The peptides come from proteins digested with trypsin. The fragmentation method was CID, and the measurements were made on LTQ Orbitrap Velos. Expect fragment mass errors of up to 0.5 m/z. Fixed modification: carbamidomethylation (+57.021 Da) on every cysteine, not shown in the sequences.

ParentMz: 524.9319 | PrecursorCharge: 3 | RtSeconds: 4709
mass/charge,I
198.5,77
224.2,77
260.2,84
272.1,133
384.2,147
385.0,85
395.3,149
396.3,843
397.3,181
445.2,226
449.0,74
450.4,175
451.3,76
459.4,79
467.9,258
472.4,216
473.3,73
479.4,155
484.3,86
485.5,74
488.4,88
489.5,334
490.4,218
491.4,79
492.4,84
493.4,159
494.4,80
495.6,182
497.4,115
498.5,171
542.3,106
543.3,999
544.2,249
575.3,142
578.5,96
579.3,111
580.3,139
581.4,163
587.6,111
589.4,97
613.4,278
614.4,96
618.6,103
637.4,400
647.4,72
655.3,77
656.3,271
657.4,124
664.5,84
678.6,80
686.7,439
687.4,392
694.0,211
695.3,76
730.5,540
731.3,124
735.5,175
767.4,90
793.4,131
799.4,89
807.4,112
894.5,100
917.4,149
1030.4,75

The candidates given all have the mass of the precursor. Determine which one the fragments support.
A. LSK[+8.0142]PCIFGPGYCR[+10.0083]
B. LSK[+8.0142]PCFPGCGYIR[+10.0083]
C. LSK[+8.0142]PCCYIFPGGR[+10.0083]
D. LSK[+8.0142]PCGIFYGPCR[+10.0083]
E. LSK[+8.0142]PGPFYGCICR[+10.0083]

C, sequence LSK[+8.0142]PCCYIFPGGR[+10.0083]. Compare the matched b and y ions: 6 for A, 7 for B, 15 for C, 6 for D and 8 for E.

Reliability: secure
Identified fragments:
y4+ 396.3
y4++ 198.5
y5+ 543.3
y5++ 272.1
y6+ 656.3
y11++ 686.7
y12++ 730.5
b7+ 917.4
b7++ 459.4
b8+ 1030.4
b9++ 589.4
b12++ 695.3
y2-H2O+ 224.2
b7-H2O++ 450.4
b9-H2O++ 580.3
y4+ isotope 397.3
y5+ isotope 544.2
y6+ isotope 657.4